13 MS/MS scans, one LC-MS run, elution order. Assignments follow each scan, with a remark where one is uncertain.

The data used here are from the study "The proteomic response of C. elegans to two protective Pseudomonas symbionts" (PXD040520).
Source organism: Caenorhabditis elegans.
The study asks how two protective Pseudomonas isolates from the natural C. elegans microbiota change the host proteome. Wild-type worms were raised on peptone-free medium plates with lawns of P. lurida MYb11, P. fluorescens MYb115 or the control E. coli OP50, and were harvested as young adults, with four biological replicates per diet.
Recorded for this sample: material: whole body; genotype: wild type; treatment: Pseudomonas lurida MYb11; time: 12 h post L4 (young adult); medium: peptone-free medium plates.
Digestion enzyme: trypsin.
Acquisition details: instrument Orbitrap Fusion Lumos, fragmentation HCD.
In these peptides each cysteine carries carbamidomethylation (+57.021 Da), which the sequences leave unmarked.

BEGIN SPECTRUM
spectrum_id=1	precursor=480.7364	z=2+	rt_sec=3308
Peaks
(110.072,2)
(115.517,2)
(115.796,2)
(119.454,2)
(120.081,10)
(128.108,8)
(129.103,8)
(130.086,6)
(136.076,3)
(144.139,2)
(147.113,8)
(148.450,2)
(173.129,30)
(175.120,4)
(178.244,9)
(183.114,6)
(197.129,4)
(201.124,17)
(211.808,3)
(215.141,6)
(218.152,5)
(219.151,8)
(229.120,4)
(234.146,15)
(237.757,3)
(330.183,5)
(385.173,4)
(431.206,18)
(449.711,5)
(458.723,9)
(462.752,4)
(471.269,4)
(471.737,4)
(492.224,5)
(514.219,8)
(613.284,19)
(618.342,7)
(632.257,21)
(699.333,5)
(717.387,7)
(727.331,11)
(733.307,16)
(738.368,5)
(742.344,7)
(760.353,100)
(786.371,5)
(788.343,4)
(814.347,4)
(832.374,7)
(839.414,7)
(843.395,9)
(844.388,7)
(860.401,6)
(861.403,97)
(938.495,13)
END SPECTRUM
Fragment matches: y1 147.113, y2 234.146, y3 385.173, y4 514.219, y5 613.284, y6 760.353, y7 861.403, y7^2 431.206, b2 201.124, b6 727.331, y1-H2O 129.103, y1-NH3 130.086, y6-H2O 742.344, y7-H2O 843.395, b2-H2O 183.114, b3-H2O 330.183, a2 173.129, a6 699.333, p-H2O^2 471.737, internal VE 229.120, imm(F) 120.081
Peptide: VTFVEESK and a sodium ion in place of a proton (+21.982 Da), position not fixed by the fragments (prob. 0.90)

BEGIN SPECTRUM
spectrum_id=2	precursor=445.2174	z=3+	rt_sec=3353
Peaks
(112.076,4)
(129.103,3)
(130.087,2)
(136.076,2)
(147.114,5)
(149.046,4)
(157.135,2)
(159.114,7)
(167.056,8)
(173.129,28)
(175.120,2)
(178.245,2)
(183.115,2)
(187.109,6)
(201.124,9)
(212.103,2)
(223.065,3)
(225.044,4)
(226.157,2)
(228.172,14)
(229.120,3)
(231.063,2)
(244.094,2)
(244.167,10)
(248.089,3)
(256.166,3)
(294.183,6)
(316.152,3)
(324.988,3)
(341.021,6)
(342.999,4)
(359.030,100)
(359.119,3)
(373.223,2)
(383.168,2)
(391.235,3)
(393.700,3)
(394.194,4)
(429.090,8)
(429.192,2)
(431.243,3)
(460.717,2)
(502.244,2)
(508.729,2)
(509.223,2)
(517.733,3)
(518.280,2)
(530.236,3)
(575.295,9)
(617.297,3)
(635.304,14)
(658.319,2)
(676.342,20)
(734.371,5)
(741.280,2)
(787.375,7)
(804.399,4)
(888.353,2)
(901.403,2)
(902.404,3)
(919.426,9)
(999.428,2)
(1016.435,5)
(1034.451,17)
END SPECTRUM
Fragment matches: y1 147.114, y2 294.183, y3 431.243, y4 518.280, y5 575.295, y6 676.342, y7 804.399, y8 919.426, y9 1034.451, y9^2 517.733, b2 187.109, y1-H2O 129.103, y1-NH3 130.087, y7-NH3 787.375, y7-H2O^2 393.700, y7-NH3^2 394.194, y8-H2O 901.403, y8-NH3 902.404, y9-H2O 1016.435, y9-H2O^2 508.729, y9-NH3^2 509.223, a2 159.114, internal SID 316.152, internal DN[+0.9840]Q 359.119, internal TGSH 383.168, internal GSHF 429.192
Peptide: VSIDN[+0.9840]QTGSHFK (prob. 0.98)

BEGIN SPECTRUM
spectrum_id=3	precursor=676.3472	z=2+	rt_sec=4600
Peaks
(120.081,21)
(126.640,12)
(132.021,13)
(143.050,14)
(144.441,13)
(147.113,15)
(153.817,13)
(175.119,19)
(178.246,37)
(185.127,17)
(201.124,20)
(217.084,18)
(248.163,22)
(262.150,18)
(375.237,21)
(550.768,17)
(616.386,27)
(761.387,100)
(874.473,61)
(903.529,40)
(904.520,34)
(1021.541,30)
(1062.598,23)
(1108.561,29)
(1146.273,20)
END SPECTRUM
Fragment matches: y1 147.113, y2 248.163, y7 761.387, y8 874.473, y9 1021.541, y10 1108.561, internal VT 201.124, imm(F) 120.081
Peptide: AATSFINNN[+0.9840]AVTK (prob. 0.35) or AATSFINN[+0.9840]NAVTK (prob. 0.35) or AATSFIN[+0.9840]NNAVTK (prob. 0.30)
Positional isomers that this scan does not fully resolve.

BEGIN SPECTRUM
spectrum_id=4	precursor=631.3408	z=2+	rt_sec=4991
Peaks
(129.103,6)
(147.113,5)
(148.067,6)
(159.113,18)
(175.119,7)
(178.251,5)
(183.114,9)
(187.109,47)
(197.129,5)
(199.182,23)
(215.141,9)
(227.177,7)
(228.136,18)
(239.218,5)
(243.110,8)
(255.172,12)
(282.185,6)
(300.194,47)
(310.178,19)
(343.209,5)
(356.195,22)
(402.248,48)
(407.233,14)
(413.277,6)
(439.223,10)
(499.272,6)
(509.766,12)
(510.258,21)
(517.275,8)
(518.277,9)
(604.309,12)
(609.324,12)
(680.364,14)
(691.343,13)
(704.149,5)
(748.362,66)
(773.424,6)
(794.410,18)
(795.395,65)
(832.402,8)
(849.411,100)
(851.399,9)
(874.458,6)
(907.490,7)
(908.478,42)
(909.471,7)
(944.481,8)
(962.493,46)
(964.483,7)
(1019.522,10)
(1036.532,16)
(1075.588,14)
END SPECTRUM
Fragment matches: y1 175.119, y4 402.248, y5 517.275, y6 604.309, y7 691.343, y8 748.362, y9 849.411, y10 962.493, y11 1075.588, b2 187.109, b3 300.194, b4 413.277, y10-H2O 944.481, b3-H2O 282.185, a2 159.113, internal IT-H2O 197.129, internal II-CO 199.182, internal IT 215.141, internal II 227.177, internal GIG 228.136
Peptide: SVIITGSSN[+0.9840]GIGR (prob. 0.99)

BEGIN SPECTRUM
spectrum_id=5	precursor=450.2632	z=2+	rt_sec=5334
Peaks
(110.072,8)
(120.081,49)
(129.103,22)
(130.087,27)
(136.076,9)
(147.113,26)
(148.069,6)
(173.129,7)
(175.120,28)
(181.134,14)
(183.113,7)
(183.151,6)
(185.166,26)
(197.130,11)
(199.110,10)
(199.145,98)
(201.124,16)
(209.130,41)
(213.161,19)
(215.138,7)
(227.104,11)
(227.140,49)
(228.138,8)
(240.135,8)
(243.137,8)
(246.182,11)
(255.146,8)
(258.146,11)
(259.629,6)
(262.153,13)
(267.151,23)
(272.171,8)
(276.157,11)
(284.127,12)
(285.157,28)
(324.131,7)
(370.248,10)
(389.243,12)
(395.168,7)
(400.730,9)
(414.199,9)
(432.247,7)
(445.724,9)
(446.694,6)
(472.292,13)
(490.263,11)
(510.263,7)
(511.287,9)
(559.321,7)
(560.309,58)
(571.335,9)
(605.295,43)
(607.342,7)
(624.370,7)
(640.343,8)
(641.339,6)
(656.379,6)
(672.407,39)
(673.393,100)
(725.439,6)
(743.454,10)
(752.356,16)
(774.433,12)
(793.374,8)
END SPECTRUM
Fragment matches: y1 147.113, y2 276.157, y3 389.243, y5 560.309, y6 673.393, y7 774.433, b2 227.140, b5 511.287, b6 624.370, y1-H2O 129.103, y1-NH3 130.087, y2-H2O 258.146, y4-H2O^2 243.137, b2-H2O 209.130, b6-NH3 607.342, a2 199.145, internal TI-H2O 197.130, internal TI 215.138, internal NL 228.138, internal IGN 285.157, internal GNLE 414.199
Peptide: [+26.0157]-VTIGNLEK (prob. 0.85)

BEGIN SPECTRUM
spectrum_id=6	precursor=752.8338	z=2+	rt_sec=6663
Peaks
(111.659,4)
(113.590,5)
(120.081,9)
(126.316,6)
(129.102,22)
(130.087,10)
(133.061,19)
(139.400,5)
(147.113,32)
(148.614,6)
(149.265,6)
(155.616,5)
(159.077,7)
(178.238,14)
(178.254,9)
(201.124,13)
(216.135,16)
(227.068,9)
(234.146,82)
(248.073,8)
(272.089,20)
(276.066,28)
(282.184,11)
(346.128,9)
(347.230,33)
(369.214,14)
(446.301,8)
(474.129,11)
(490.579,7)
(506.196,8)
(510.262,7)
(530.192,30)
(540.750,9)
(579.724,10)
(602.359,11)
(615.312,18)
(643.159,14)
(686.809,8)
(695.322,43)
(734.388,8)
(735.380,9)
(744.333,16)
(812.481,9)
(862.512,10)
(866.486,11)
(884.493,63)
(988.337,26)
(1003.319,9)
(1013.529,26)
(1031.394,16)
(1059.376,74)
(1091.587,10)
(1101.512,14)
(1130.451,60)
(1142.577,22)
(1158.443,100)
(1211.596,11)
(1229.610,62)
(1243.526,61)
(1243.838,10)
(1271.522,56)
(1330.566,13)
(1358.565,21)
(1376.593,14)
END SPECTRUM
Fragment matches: y1 147.113, y2 234.146, y3 347.230, y4 446.301, y8 862.512, y9 1013.529, y10 1142.577, y11 1229.610, y11^2 615.312, y12^2 695.322, b2 276.066, b8 988.337, b9 1059.376, b10 1158.443, b11 1271.522, b12 1358.565, y1-H2O 129.102, y1-NH3 130.087, y2-H2O 216.135, y11-H2O 1211.596, y12-NH3^2 686.809, b4-H2O 474.129, a2 248.073, a10 1130.451, a11 1243.526, a12 1330.566, p-NH3^2 744.333, internal LS 201.124, imm(F) 120.081
Peptide: DCSEEPTFAVLSK plus a sodium ion in place of a proton (+21.982 Da), site not determined (prob. 0.90)

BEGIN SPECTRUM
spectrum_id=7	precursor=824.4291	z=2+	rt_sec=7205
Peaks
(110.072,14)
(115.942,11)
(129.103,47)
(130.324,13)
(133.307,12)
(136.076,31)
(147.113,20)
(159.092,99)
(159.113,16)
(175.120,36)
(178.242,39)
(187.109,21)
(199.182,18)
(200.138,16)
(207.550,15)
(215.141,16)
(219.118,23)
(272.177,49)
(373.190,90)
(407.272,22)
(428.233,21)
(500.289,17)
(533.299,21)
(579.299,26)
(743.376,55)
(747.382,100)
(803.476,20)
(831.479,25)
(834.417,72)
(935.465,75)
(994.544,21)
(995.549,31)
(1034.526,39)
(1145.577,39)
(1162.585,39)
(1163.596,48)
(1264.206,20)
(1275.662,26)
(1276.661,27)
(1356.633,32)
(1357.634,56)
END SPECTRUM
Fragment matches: y1 147.113, y4 579.299, y6 747.382, y7 834.417, y8 935.465, y9 1034.526, y10 1162.585, y11 1275.662, b2 187.109, b3 373.190, y1-H2O 129.103, y10-NH3 1145.577, a2 159.113, internal WIQ 428.233, imm(W) 159.092, y10+i 1163.596, y11+i 1276.661
Peptide: SVWIQVTSPANW[+3.9949]QK (prob. 0.85)

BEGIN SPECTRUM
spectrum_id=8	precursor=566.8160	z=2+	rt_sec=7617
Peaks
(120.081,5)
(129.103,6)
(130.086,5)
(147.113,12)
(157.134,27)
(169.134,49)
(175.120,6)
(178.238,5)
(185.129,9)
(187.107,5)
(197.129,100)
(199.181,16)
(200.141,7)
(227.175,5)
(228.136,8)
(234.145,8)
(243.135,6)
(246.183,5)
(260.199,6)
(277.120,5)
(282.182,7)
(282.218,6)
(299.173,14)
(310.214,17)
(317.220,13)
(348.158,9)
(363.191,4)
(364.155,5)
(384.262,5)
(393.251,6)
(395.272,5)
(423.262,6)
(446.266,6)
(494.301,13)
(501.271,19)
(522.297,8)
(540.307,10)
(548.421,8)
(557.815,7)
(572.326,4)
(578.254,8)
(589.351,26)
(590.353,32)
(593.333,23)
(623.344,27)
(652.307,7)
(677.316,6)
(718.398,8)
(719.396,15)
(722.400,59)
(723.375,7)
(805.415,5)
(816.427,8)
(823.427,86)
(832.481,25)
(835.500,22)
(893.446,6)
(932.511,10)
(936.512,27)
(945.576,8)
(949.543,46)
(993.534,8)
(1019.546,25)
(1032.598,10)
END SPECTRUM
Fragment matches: y1 147.113, y2 246.183, y3 317.220, y4 446.266, y5 593.333, y7 823.427, y8 936.512, y9 993.534, b2 197.129, b3 310.214, b5 540.307, b7 816.427, y1-H2O 129.103, y1-NH3 130.086, y7-H2O 805.415, b4-H2O 393.251, b5-H2O 522.297, a2 169.134, a3 282.218, p-H2O^2 557.815, internal EF 277.120, internal FEA 348.158, imm(F) 120.081
Peptide: [+26.0157]-LGLTEFEAVK (prob. 0.85)

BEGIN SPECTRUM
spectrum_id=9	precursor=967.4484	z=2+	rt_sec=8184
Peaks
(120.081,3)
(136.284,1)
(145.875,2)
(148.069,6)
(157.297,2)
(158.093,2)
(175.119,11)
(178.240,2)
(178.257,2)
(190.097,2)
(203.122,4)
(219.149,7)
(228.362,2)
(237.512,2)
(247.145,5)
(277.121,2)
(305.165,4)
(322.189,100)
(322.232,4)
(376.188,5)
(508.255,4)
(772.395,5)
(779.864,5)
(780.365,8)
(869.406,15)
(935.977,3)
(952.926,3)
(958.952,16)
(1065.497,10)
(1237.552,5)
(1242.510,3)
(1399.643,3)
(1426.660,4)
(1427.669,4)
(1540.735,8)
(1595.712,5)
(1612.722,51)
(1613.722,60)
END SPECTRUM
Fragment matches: y1 175.119, y2 322.189, y4 508.255, y9 1065.497, y14^2 779.864, b2 247.145, b3 376.188, b8 869.406, b13 1426.660, b15 1612.722, y1-NH3 158.093, y2-NH3 305.165, y11-NH3 1242.510, a2 219.149, p-NH3^2 958.952, internal FE 277.121, imm(F) 120.081, y14^2+i 780.365, b13+i 1427.669, b15+i 1613.722
Peptide: VFEVSLGDLNNSEADFR, carrying a sodium ion in place of a proton (+21.982 Da) at an undetermined site (prob. 0.40)

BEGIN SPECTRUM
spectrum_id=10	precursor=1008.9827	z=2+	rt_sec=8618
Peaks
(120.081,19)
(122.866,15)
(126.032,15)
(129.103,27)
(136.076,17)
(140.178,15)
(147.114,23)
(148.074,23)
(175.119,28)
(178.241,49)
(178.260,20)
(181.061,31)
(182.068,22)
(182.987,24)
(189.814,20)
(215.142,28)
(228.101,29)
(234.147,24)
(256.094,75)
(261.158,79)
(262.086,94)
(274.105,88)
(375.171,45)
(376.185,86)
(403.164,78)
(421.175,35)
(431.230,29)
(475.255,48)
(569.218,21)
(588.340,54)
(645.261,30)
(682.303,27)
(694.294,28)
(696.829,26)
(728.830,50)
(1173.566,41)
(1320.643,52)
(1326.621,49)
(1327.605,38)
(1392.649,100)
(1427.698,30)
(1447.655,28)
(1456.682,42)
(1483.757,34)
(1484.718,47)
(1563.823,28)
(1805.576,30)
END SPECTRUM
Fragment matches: y1 147.114, y2 261.158, y3 376.185, y4 475.255, y5 588.340, y12 1320.643, b3 274.105, b4 421.175, y1-H2O 129.103, b3-H2O 256.094, b4-H2O 403.164, imm(F) 120.081, imm(Y) 136.076
Peptide: DGTFIYFEDNAGVIVN[+0.9840]NK (prob. 0.95)

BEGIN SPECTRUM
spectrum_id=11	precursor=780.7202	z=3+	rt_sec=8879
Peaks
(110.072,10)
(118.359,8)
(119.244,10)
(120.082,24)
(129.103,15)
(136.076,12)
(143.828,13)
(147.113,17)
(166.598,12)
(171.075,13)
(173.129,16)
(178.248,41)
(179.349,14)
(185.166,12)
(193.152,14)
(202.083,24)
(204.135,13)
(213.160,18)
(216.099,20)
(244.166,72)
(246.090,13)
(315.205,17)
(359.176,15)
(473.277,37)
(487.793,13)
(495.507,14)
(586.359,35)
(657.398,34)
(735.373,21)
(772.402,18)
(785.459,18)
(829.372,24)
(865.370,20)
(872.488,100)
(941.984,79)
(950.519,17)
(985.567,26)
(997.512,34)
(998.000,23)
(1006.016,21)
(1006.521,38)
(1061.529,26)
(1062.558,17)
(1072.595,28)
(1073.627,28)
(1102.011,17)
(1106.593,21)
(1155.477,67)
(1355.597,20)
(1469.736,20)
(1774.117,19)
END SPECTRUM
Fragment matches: y1 147.113, y2 244.166, y3 315.205, y5 473.277, y6 586.359, y7 657.398, y8 785.459, y9 872.488, y10 985.567, y11 1072.595, y14^2 735.373, y18^2 941.984, y19^2 1006.016, b2 202.083, b10 1155.477, b12 1355.597, y1-H2O 129.103, y19-NH3^2 997.512, y20-NH3^2 1061.529, internal SQ 216.099, imm(F) 120.082, y19^2+i 1006.521
Peptide: SNQQGENLFDLSLSQALGTAPK with a sodium ion in place of a proton (+21.982 Da) (unlocalised) (prob. 0.90)

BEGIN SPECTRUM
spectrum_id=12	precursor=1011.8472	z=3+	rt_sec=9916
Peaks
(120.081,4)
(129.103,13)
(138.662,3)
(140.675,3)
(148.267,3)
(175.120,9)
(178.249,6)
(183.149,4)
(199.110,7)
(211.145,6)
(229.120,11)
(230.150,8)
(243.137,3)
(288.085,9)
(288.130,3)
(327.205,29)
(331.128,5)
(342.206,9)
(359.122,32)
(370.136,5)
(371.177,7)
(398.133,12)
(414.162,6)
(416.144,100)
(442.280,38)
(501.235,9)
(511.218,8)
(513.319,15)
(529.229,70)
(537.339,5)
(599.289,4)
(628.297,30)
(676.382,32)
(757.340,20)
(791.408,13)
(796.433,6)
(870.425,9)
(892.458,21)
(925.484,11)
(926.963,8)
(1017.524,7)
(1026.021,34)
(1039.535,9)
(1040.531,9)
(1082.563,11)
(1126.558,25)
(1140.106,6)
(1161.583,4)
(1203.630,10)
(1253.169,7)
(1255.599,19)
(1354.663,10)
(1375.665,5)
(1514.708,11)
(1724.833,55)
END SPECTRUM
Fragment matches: y1 175.120, y4 442.280, y5 513.319, y6 676.382, y7 791.408, y8 892.458, y9 1039.535, y10 1126.558, y11 1255.599, y12 1354.663, y13 1514.708, y15 1724.833, y16^2 926.963, y18^2 1026.021, y19^2 1082.563, y21^2 1203.630, y22^2 1253.169, b3 288.085, b4 359.122, b5 416.144, b6 529.229, b7 628.297, b8 757.340, b9 870.425, b5-H2O 398.133, b6-H2O 511.218, a4 331.128, a6 501.235, internal IP-CO 183.149, internal PT 199.110, internal IP 211.145, internal VE 229.120, internal TK 230.150, internal EL 243.137, internal PTK 327.205, internal IVE 342.206, internal PLC 371.177, internal PTKPL 537.339, internal PLCVE 599.289, imm(F) 120.081, y9+i 1040.531
Peptide: [+27.9949]-SGDAGIVELIPTKPLCVESFTDYAPLGR (prob. 0.90)

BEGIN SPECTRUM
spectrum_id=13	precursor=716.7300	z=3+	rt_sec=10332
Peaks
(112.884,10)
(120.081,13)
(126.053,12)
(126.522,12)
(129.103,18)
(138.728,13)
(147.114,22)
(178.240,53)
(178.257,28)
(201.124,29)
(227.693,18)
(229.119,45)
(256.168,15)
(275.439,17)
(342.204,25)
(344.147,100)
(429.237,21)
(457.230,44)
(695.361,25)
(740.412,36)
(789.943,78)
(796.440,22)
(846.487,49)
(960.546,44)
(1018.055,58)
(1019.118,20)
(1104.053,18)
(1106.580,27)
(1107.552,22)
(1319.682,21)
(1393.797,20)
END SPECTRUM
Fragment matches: y1 147.114, y13^2 740.412, y14^2 789.943, y15^2 846.487, y17^2 960.546, y18^2 1018.055, b2 229.119, b3 344.147, b4 457.230, y1-H2O 129.103, a2 201.124, a4 429.237, internal DLL 342.204
Peptide: IDDLLVTLSNLEAEINLLK with a sodium ion in place of a proton (+21.982 Da) (unlocalised) (prob. 0.40)